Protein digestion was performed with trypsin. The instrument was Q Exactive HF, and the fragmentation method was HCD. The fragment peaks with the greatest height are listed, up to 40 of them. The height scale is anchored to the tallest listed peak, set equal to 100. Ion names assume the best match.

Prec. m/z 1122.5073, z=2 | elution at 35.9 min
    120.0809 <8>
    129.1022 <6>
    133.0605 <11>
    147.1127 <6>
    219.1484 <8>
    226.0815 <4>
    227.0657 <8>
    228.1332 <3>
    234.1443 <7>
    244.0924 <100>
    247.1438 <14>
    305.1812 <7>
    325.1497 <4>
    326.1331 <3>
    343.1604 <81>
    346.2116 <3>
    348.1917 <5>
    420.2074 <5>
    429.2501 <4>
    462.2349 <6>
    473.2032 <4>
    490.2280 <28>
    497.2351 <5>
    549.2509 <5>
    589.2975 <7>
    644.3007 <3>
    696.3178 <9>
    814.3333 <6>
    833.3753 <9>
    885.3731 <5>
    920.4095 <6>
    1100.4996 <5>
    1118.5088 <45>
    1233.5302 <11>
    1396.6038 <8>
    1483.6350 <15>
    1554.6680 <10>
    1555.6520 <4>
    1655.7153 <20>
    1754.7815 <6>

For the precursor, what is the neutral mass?
Using (m/z − 1.00728) × 2, the mass is 2243.000 Da.

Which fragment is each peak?
y1 +K at 147.1127, y2 +S at 234.1443, y3 +A at 305.1812, y4 +D at 420.2074, y5 +E at 549.2509, y6 +F at 696.3178, y7 +H at 833.3753, y8 +S at 920.4095, y10 +PT at 1118.5088, y11 +D at 1233.5302, y12 +Y at 1396.6038, y13 +S at 1483.6350, y14 +A at 1554.6680, y15 +T at 1655.7153, y16 +V at 1754.7815, b2 +DQ at 244.0924, b3 +V at 343.1604, b4 +F at 490.2280, b5 +V at 589.2975, y1-H2O at 129.1022, y10-H2O at 1100.4996, b2-H2O at 226.0815, b2-NH3 at 227.0657, b3-H2O at 325.1497, b3-NH3 at 326.1331, b4-NH3 at 473.2032, a4 at 462.2349, int(VF-CO) at 219.1484, int(QV) at 228.1332, int(VF) at 247.1438, int(VFV) at 346.2116, int(FVT) at 348.1917, imm. F at 120.0809

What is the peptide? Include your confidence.
DQVFVTASYDPTSHFEDASK (confident, 99%)

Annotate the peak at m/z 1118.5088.
The peak at m/z 1118.5088 belongs to y10, i.e. the last 10 residues (PTSHFEDASK), charge 1+.

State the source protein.
Rab GDP dissociation inhibitor (PCOR1329_LOCUS76964, A0ABN9XLT7, Prorocentrum cordatum), residues 236 to 255.

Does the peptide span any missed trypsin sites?
Count: 0.